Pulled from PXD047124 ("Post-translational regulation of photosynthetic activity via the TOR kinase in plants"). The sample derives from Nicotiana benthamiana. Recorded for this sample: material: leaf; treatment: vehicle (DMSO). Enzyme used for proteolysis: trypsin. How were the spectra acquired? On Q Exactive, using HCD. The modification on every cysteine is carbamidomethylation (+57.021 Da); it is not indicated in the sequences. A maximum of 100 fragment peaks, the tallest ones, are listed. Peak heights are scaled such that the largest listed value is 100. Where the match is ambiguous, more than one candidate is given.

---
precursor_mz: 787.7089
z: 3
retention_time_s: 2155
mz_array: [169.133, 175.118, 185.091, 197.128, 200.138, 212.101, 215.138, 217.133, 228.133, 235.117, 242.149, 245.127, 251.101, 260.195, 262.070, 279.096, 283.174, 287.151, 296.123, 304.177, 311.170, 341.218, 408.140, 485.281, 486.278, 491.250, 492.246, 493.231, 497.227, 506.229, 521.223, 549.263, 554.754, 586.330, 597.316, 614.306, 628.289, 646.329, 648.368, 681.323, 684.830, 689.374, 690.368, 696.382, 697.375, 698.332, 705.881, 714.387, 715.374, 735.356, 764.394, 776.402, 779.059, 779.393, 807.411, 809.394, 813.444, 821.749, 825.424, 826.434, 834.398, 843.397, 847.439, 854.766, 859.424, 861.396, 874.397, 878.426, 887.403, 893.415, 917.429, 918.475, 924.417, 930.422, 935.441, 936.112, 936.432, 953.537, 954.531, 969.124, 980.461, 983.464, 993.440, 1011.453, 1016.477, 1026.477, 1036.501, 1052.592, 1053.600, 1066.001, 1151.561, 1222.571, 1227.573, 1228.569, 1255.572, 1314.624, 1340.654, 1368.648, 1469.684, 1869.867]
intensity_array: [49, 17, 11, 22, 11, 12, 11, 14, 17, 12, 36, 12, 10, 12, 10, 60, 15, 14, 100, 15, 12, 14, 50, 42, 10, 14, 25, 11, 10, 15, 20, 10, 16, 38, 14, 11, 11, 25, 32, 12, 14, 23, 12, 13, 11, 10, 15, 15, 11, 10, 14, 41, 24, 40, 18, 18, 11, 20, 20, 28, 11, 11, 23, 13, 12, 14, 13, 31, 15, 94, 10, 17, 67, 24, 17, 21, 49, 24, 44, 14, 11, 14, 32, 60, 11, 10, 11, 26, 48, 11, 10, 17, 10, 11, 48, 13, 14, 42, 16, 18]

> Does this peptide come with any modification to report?
No, nothing to report.

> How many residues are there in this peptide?
Peptide length = 22 residues.

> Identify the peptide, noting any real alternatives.
FRPSSAYDSPFLTTNAGGPVYN
Estimated confidence: 99%

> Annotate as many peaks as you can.
* 296.123 = y_2
* 924.417 = b_8
* 1011.453 = b_9
* 279.096 = y_2-NH3
* 1255.572 = b_11
* 1368.648 = b_12
* 993.440 = b_9-H2O
* 878.426 = b_16²⁺
* 646.329 = b_6
* 492.246 = y_4
* 809.394 = b_7
* 1869.867 = b_18
* 935.441 = b_18²⁺
* 554.754 = b_10²⁺
* 1469.684 = b_13
* 304.177 = b_2
* 506.229 = b_9²⁺
* 287.151 = b_2-NH3
* 684.830 = b_12²⁺
* 1340.654 = a_12
* 874.397 = y_9-H2O
* 311.170 = internal-GGPV
* 212.101 = internal-GGP
* 1228.569 = a_11 isotope
* 628.289 = b_11²⁺
* 834.398 = b_15-NH3²⁺
* 497.227 = b_9-H2O²⁺
* 735.356 = b_13²⁺
* 1227.573 = a_11
* 549.263 = y_5

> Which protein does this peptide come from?
Catalase isozyme 1 (CAT-1, P49319, Nicotiana tabacum), residues 6 to 27 (other genes whose proteins hold it: 2).

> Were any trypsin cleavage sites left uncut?
None.

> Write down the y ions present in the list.
y2, y4 and y5.

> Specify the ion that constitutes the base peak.
For m/z 296.123, the assignment is y_2: the last 2 residues (YN), charge 1+.